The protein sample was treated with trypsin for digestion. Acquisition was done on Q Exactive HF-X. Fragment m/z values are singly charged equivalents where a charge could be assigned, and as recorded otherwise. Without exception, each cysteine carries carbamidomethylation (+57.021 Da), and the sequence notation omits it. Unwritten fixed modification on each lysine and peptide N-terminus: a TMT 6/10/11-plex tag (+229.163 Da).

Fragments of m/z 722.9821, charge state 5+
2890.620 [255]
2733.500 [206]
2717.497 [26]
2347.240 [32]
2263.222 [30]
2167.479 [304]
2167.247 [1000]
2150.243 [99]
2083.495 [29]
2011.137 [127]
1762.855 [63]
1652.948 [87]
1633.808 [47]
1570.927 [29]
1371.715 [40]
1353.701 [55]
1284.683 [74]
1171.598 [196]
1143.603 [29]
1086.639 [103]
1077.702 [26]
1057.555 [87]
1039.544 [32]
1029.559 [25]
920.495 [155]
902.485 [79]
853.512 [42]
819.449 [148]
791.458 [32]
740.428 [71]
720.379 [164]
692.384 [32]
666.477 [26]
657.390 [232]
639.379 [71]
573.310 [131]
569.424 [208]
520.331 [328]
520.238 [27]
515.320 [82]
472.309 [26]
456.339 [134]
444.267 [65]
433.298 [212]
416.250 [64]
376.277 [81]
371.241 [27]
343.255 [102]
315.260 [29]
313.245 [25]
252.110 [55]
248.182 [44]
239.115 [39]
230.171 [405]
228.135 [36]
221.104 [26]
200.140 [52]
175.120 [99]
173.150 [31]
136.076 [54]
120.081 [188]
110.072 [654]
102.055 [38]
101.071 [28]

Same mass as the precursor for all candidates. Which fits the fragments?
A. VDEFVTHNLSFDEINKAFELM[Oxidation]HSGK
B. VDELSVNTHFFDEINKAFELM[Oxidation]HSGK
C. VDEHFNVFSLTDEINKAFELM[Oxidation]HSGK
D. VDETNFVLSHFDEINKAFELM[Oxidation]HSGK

A (VDEFVTHNLSFDEINKAFELM[Oxidation]HSGK).

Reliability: 0.99
Ion assignments:
m/z 102.055: E immonium
m/z 110.072: H immonium
m/z 120.081: F immonium
m/z 200.140: internal-NL-CO
m/z 221.104: internal-TH-H2O
m/z 228.135: internal-NL
m/z 230.171: tag ion
m/z 239.115: internal-TH
m/z 252.110: internal-HN
m/z 376.277: y1
m/z 433.298: y2
m/z 444.267: b2
m/z 472.309: internal-NK
m/z 520.331: y3
m/z 573.310: b3
m/z 639.379: y4-H2O
m/z 657.390: y4
m/z 692.384: a4
m/z 720.379: b4
m/z 740.428: y5-CH4SO
m/z 791.458: a5
m/z 819.449: b5
m/z 853.512: y6-CH4SO
m/z 902.485: b6-H2O
m/z 920.495: b6
m/z 1029.559: a7
m/z 1039.544: b7-H2O
m/z 1057.555: b7
m/z 1143.603: a8
m/z 1171.598: b8
m/z 1284.683: b9
m/z 1353.701: b10-H2O
m/z 1371.715: b10
m/z 1633.808: b12
m/z 1762.855: b13
m/z 2263.222: y16-CH4SO
m/z 2347.240: b16